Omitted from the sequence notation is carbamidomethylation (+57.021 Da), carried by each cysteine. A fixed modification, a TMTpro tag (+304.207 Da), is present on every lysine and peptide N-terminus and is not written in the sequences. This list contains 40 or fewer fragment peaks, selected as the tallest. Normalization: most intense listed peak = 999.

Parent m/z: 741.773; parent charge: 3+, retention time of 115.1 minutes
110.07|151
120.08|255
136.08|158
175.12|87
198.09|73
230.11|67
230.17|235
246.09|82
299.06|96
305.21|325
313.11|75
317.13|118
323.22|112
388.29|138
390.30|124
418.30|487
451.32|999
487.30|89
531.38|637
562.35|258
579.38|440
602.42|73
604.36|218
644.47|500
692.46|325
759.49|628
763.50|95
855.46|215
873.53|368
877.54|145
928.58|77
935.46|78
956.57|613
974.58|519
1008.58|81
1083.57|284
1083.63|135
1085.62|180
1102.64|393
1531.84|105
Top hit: LLLDNTQIMNALQK (firm, 99%)
Molecular formula: C86[13C]14H173N21[15N]4O28S | Bonds covered: 13 of 13
Ions assigned:
m/z 451.32: y1
m/z 531.38: b2
m/z 759.49: b4
m/z 956.57: b6-H2O
m/z 974.58: b6
m/z 644.47: b3
m/z 418.30: b1
m/z 579.38: y2
m/z 1102.64: b7
m/z 873.53: b5
m/z 692.46: y3
m/z 305.21: tag ion
m/z 562.35: y2-NH3
m/z 1085.62: b7-NH3
m/z 877.54: y5
m/z 390.30: a1
m/z 317.13: int MNA
m/z 1531.84: b11
m/z 763.50: y4
m/z 246.09: int MN
m/z 1008.58: y6
m/z 230.11: int TQ

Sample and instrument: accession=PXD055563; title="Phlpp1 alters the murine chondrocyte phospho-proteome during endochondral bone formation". Species: Mus musculus. The study asks whether the phosphatases Phlpp1 and Phlpp2 regulate endochondral ossification and how their loss changes chondrocyte signaling. Chondrocytes from wild type, Phlpp1-/-, Phlpp2-/- and Phlpp1/2 double knockout mice were profiled by TMTpro-multiplexed total and phospho-proteomics, alongside transcriptomics. Cell lysis in SDS/TEAB, S-trap trypsin digestion, TMTpro labelling, basic pH fractionation into 12 concatenated fractions; part analysed as total proteome, rest Fe-NTA phosphopeptide enriched; nanoLC C18 120 min gradient, Orbitrap Eclipse DDA. Conditions of this sample: material: chondrocytes; extract: total protein (unenriched); fraction: 09. The protein sample was treated with trypsin for digestion.